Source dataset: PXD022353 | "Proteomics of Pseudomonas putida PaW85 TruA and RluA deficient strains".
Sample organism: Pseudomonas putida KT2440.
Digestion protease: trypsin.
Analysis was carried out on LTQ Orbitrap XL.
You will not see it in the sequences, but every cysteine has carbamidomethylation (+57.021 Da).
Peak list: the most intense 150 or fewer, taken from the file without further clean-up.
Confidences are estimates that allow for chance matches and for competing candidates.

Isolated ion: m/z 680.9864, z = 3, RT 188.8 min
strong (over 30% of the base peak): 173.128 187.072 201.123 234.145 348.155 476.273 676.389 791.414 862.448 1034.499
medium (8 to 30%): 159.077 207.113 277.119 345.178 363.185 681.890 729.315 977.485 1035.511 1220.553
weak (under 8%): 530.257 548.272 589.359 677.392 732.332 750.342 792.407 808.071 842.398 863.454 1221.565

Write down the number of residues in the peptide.
Length: 20 residues.

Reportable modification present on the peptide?
No modification to report.

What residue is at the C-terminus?
Lysine (K)

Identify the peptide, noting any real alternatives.
TVFEAMAAGEGDADSIIESK (confidence 0.99)

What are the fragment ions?
159.077 is int(GE-CO) | 173.128 is a2 | 187.072 is int(GE) | 201.123 is b2 | 234.145 is y2 | 277.119 is int(FE) | 345.178 is y3-H2O | 348.155 is int(FEA) | 363.185 is y3 | 476.273 is y4 | 530.257 is b5-H2O | 548.272 is b5 | 589.359 is y5 | 676.389 is y6 | 677.392 is y6 M+1 | 732.332 is b7-H2O | 750.342 is b7 | 791.414 is y7 | 862.448 is y8 | 863.454 is y8 M+1 | 977.485 is y9 | 1034.499 is y10 | 1035.511 is y10 M+1 | 1220.553 is y12 | 1221.565 is y12 M+1

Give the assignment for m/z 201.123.
m/z 201.123 is due to b2, that is, the first 2 residues (TV), charge 1+.

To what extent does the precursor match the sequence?
The calculated m/z is 680.9859, so the error is +0.8 ppm.